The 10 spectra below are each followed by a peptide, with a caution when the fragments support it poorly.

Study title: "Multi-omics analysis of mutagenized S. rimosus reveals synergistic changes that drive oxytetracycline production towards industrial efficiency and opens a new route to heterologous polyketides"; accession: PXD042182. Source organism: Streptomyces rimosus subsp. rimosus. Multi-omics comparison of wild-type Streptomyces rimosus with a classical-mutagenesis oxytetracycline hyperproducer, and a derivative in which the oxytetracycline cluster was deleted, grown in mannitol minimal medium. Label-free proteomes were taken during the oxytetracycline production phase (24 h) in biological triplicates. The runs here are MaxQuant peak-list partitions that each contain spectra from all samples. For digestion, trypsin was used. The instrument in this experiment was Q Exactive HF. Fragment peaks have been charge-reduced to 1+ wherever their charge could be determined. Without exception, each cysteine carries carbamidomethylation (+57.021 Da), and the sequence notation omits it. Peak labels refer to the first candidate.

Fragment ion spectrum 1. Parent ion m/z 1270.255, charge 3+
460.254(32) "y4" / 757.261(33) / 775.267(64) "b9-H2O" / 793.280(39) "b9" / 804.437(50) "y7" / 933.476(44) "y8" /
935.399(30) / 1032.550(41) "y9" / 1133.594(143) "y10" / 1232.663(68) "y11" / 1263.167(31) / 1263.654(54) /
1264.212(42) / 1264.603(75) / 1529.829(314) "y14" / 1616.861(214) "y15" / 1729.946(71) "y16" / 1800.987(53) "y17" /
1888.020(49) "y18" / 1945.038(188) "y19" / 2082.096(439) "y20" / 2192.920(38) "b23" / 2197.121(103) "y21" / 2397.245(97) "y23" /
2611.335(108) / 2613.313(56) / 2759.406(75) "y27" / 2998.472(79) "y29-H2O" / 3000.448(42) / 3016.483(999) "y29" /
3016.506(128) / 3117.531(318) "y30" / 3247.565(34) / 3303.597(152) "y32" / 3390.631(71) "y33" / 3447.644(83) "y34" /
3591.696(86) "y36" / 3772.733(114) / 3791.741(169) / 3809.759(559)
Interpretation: GCGSGSGETPCFSGASIDHGSALSPSLVTVETSRPTSR (99%)
PTMs: only the fixed ones

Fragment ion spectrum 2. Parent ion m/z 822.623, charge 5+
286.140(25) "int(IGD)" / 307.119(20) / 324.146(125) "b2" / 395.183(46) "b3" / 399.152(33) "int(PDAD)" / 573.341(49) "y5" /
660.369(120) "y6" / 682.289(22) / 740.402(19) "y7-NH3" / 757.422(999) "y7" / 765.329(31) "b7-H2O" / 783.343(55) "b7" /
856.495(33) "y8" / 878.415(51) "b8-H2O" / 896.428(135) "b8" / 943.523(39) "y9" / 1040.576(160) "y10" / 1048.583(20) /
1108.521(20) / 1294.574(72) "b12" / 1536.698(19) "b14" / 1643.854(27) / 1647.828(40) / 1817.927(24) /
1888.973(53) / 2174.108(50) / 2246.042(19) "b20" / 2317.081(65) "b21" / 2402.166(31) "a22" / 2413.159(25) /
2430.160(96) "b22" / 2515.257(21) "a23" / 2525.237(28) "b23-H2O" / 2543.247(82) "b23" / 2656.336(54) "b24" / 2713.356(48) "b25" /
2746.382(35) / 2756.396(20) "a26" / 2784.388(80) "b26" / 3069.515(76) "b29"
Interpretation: WHATGETLPDADLESLKEHDAILLGAIGDPSVPSGVLER (99%)
PTMs: none

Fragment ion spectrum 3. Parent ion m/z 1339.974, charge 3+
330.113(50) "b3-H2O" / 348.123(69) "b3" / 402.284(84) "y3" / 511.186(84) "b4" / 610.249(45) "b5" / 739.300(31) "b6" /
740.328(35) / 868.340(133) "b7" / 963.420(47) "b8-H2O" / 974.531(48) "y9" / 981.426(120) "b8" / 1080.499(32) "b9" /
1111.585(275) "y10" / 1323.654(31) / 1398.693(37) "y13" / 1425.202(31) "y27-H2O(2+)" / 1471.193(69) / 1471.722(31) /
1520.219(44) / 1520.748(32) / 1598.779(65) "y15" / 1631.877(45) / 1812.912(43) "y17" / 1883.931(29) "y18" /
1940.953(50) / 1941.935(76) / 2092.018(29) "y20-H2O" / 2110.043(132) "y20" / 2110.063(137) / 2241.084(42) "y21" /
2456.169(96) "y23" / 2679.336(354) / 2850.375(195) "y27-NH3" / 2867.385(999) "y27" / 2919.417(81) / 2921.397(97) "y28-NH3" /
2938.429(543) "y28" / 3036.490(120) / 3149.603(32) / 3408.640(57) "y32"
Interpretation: DTMYVEELVAPNTVNTMPEATLEATADHGEITGDKVR (99%)
PTMs: none

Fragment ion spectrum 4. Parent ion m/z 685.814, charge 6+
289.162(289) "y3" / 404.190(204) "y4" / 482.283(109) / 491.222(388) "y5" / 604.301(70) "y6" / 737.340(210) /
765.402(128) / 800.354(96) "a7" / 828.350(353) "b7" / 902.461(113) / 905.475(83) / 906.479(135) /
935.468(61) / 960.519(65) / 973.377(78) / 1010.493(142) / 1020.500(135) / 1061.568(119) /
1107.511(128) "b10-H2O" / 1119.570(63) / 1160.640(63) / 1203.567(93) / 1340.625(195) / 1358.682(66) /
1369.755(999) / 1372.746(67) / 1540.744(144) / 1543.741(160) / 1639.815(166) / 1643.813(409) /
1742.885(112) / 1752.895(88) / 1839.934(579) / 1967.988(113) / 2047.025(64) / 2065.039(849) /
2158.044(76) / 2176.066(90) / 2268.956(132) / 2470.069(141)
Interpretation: ICTHVGCPISLYEQQTHHVLCPCHQSTFDLSDGGR (60%)

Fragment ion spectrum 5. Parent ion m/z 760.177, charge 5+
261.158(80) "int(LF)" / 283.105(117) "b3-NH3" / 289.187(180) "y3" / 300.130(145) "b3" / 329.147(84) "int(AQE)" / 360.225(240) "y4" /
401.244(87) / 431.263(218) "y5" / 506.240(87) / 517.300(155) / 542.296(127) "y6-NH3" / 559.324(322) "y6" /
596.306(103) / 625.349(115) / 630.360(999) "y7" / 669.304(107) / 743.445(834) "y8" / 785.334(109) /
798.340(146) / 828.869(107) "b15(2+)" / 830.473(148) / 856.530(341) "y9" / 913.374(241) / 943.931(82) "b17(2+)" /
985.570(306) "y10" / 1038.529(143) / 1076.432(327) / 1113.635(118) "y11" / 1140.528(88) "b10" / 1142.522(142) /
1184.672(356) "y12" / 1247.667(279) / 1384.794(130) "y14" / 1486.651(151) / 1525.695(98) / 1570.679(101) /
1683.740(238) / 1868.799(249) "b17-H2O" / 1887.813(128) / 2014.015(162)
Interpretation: GQNPLFQSHMWDGSAETLADNLSIAQELLAQAAAAK (90%)
PTMs: none

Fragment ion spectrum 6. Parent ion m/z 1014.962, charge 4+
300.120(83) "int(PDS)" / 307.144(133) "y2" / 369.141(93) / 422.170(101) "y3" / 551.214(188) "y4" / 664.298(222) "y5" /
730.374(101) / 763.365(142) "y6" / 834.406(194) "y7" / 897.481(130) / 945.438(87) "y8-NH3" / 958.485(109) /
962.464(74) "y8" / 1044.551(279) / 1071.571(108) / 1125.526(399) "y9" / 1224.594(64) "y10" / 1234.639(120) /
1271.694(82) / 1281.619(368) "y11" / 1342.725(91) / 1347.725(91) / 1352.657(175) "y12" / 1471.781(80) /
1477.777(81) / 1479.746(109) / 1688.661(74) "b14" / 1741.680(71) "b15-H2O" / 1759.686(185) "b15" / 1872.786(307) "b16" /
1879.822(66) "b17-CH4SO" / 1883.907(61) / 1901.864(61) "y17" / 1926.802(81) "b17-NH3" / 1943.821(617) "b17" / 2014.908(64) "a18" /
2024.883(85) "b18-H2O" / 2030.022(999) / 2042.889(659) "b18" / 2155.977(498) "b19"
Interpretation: TSGHM(ox)WNKDDQEQDALAVIPDSSYAGVYQAVIEDCK (90%)
PTMs: oxidation on M5

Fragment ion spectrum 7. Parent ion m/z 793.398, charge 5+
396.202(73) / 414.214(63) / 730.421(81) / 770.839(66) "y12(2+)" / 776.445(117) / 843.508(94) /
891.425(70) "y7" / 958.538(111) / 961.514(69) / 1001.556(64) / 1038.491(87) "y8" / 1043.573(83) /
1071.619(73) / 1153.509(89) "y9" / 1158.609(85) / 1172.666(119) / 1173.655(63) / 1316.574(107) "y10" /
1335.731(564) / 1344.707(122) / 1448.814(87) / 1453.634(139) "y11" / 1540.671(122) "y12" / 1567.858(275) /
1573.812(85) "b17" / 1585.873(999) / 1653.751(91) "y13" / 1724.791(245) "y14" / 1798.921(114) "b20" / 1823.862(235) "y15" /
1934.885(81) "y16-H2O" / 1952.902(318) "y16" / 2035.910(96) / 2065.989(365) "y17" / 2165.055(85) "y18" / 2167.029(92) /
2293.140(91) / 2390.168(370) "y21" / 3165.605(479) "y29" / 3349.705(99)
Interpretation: GAGAELNGQPLRPGSPAPGAVLEVAISHYDFTDDEQKR (90%)
PTMs: none

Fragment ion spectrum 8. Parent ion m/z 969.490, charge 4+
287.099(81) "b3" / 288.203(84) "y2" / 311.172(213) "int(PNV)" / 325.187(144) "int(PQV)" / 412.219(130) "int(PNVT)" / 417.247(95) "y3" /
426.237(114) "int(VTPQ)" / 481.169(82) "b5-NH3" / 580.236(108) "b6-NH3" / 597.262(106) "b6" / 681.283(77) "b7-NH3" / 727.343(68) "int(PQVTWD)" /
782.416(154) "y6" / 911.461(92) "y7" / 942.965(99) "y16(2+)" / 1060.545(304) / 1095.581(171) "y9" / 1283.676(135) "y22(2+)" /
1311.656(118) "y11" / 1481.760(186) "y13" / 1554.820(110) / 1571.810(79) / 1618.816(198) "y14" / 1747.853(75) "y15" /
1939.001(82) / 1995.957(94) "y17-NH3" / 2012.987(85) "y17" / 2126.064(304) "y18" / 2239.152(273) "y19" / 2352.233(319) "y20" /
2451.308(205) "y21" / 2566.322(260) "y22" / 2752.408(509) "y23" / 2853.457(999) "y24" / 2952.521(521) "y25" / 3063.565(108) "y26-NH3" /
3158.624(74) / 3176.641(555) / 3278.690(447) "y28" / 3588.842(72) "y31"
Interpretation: DGNPNVTPQVTWDVLILQHEHGITDALEHIDELR (99%)
PTMs: none

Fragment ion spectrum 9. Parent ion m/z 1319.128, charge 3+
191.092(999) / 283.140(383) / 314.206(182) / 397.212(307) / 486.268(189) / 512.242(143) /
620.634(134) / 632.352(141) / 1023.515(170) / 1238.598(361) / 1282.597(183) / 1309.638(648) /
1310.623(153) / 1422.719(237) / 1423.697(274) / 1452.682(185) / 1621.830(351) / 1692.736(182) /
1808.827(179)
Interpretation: none found

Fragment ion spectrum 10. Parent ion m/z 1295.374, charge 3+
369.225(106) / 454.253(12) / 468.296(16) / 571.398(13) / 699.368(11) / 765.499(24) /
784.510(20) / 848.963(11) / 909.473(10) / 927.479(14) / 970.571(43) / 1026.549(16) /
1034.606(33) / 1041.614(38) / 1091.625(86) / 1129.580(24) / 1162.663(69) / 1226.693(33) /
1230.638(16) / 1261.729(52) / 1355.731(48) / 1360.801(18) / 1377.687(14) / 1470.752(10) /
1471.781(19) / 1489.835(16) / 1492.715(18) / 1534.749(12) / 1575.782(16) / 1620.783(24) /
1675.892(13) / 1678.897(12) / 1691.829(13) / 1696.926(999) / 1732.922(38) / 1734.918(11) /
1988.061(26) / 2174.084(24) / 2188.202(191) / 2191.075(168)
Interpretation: no reliable match